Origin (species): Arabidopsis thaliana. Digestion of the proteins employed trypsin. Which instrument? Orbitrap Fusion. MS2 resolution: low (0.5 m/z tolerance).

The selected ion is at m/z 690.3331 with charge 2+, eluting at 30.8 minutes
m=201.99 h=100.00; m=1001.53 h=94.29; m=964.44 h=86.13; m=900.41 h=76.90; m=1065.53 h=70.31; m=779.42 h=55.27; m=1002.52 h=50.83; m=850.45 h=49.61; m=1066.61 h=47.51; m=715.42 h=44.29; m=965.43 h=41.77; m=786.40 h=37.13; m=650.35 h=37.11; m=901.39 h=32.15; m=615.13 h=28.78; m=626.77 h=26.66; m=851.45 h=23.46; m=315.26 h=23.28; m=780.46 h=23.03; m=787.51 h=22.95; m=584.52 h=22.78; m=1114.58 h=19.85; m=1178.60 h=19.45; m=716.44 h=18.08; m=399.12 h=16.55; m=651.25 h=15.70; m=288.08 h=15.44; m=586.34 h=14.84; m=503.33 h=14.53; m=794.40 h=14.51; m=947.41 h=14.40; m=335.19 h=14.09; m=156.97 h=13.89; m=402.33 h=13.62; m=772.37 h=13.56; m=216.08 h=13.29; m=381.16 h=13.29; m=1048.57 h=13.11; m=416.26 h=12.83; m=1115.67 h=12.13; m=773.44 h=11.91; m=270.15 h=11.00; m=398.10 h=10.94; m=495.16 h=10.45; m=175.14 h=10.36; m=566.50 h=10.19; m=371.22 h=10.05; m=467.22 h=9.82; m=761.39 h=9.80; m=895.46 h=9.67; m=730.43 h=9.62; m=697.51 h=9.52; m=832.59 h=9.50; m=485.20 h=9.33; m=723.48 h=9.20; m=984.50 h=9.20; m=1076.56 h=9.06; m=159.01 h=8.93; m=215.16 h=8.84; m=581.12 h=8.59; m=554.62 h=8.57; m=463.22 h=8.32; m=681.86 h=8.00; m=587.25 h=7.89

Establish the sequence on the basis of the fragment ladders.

With a charge of 2+, the precursor at m/z 690.3331 amounts to 1378.652 Da as a neutral molecule.

We read the y series from the C-terminus, starting from water plus a proton (19.018):
y1 175.14: +156.12 = R
y2 288.08: +112.94 = L/I
y3 402.33: +114.25 = N
y4 503.33: +101.00 = T
y5 650.35: +147.02 = maybe F, or M(+15.99)
y6 779.42: +129.07 = E
y7 850.45: +71.03 = A
y8 964.44: +113.99 = N
y9 1065.53: +101.09 = T
y10 1178.60: +113.07 = L/I
Beyond the last y ion, up to the whole peptide (MH+): 201.06 = a gap, perhaps N + S

The b-ion series, read from the N-terminus, with a start of 1.007 (one proton):
b2 201.99: +200.98 = a gap, perhaps N + S
b3 315.26: +113.27 = L/I
b4 416.26: +101.00 = T
b 730.43: +314.17 = a gap, perhaps K/Q + W

So far the sequence reads [200.98]LTNAE[147.02]TNLR, with masses in place of the unread parts. Leu and Ile weigh the same, so both are written L.

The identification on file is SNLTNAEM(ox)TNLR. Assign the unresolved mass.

200.98 Da is SN, whose residues add up to 201.075.
147.02 Da is M(ox), whose residues add up to 147.035.
Calculated mass 1378.651 Da; observed 1378.652 Da.

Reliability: 99%
Peak identities:
y(1)	175.14
b(2)	201.99
y(2)-H2O	270.15
y(2)	288.08
b(3)	315.26
b(4)-NH3	399.12
y(3)	402.33
b(4)	416.26
y(4)	503.33
y(5)	650.35
y(5) isotope	651.25
b(7)	730.43
y(6)-H2O	761.39
y(6)	779.42
y(6) isotope	780.46
y(7)	850.45
y(7) isotope	851.45
y(8)-NH3	947.41
y(8)	964.44
y(8) isotope	965.43
y(9)	1065.53
y(9) isotope	1066.61
y(10)	1178.60